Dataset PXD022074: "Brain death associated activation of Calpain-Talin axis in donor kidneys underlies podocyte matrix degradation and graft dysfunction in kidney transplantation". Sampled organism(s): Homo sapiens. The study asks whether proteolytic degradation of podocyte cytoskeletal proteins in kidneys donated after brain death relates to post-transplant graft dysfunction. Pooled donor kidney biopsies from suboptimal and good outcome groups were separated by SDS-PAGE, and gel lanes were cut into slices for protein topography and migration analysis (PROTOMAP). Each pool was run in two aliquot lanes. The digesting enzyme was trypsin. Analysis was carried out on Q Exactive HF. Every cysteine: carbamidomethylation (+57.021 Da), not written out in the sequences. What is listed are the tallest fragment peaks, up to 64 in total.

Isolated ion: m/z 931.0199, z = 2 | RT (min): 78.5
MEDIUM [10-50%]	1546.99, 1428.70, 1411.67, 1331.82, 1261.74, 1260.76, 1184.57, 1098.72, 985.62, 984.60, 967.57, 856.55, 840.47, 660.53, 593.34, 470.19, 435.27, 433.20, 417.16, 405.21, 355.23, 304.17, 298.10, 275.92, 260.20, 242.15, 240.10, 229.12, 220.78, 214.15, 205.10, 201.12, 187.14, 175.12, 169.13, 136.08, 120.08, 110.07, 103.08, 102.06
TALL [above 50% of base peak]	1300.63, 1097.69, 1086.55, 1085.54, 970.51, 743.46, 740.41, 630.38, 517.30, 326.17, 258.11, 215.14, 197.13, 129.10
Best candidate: LTEADAYLQILIEQLK, 99%
Modified residues: none
Molecular formula: C85H141N19O27
Calculated monoisotopic mass: 1860.0244 Da
Precursor error: +0.4 ppm
Intensity explained: 48%
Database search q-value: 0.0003
Protein: Oxysterol-binding protein-related protein 9 (OSBPL9, Q96SU4)
Residues: 123-138
Precursor neutral mass: 1860.025 Da
Residues whose order the peaks leave open: L1-T2, E3-D5, E13-Q14, L15-K16
Fragment assignments:
m/z 102.06: imm. E
m/z 129.10: y1-H2O+
m/z 136.08: imm. Y
m/z 187.14: a2+
m/z 197.13: b2-H2O+
m/z 215.14: b2+
m/z 258.11: internal ADA
m/z 260.20: y2+
m/z 326.17: b3-H2O+
m/z 355.23: internal LQI
m/z 405.21: internal YLQ
m/z 417.16: internal TEAD
m/z 517.30: y4+
m/z 630.38: y5+
m/z 743.46: y6+
m/z 856.55: y7+
m/z 967.57: y8-NH3+
m/z 984.60: y8+
m/z 1097.69: y9+
m/z 1260.76: y10+
m/z 1331.82: y11+
Looks chimeric with: FGVEQDVDMVFASFIR, 2+, precursor 930.46. Ions: y1+ 175.12, b2+ 205.10, b3+ 304.17, y3+ 435.27, y5+ 593.34, y6+ 740.41, y8+ 970.51, y9+ 1085.54